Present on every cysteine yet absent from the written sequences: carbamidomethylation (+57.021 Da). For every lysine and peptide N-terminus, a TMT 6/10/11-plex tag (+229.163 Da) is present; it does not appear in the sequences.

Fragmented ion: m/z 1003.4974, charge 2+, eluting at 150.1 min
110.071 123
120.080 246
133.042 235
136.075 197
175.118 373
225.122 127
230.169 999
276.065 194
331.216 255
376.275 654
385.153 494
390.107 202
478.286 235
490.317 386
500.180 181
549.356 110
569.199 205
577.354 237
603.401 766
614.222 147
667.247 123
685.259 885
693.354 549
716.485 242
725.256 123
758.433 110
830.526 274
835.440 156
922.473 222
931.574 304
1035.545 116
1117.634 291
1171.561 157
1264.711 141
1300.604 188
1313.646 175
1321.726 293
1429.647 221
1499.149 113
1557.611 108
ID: TFVEESIYDEFLER (confidence 99%)
Mods: only the fixed ones | Matched intensity: 39% | Backbone bonds with an ion: 8 of 13 | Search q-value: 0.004 | From protein: Aldehyde dehydrogenase domain-containing protein (ALDH1B1, A0ABI7WQ65) | Taxon: Felis catus | Measured neutral mass: 2004.980 Da
Fragment annotation:
175.118 y1 +R
693.354 y5
1171.561 y9
1300.604 y10 +E
1429.647 y11 +E
331.216 b1 +T
478.286 b2 +F
577.354 b3 +V
835.440 b5 +EE
922.473 b6 +S
1313.646 b9 +IYD
549.356 a3
120.080 imm. F
136.075 imm. Y
230.169 whole tag

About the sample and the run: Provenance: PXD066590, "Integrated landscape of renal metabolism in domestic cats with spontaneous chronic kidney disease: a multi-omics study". Derived from Felis catus. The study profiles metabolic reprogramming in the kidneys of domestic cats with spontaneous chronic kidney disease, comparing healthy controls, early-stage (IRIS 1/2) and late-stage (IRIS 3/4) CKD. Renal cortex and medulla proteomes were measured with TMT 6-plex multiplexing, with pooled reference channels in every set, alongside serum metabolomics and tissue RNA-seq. The sample was digested using trypsin. The instrument was Orbitrap Fusion Lumos.